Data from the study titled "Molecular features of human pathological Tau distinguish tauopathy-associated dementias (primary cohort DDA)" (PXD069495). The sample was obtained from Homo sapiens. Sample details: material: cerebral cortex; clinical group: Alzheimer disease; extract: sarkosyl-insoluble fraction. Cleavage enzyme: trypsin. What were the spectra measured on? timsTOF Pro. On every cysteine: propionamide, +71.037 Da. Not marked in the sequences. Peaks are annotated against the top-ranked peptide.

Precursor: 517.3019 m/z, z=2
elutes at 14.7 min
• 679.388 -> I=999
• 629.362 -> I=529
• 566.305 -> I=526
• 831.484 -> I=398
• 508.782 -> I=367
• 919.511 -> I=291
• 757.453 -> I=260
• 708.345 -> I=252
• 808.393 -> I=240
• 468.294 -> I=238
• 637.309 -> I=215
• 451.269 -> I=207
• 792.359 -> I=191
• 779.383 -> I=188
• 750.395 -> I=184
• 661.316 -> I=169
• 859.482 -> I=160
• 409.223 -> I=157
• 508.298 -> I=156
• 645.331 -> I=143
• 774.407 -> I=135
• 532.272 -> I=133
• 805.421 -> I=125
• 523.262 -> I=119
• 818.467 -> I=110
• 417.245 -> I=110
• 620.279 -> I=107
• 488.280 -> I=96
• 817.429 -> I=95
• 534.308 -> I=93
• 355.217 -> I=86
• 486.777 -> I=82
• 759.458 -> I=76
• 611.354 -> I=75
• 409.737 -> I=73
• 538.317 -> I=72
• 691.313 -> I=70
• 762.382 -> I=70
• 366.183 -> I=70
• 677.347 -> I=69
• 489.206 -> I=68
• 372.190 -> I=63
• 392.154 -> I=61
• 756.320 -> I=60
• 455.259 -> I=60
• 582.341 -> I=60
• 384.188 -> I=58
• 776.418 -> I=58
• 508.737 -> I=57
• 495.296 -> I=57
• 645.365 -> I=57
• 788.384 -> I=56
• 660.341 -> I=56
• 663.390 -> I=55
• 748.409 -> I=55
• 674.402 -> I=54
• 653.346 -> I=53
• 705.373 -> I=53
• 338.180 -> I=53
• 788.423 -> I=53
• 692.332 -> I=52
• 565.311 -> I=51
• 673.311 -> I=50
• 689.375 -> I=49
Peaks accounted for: 338.180 b3-NH3, 409.737 y7-NH3^2, 451.269 y4-NH3, 468.294 y4, 508.298 prec-H2O^2, 508.782 prec-NH3^2, 565.311 y5-NH3, 566.305 b5, 582.341 y5, 679.388 y6, 818.467 y7-NH3, 831.484 a8, 859.482 b8, 919.511 y8-NH3
Sequences that fit:
- PTRPNPPVR | very strong, 99%
Theoretical neutral mass: 1032.5829 Da | Explained intensity: 41% | Bonds covered: 4 of 8 | Source protein: Dihydropyrimidinase-related protein 3 (DPYSL3, Q14195) | Position in protein: 523-531 | Neutral mass: 1032.589 Da | Cleavage: one end was not made by the enzyme | Stretches of unproven order: P1-R3, P6-V8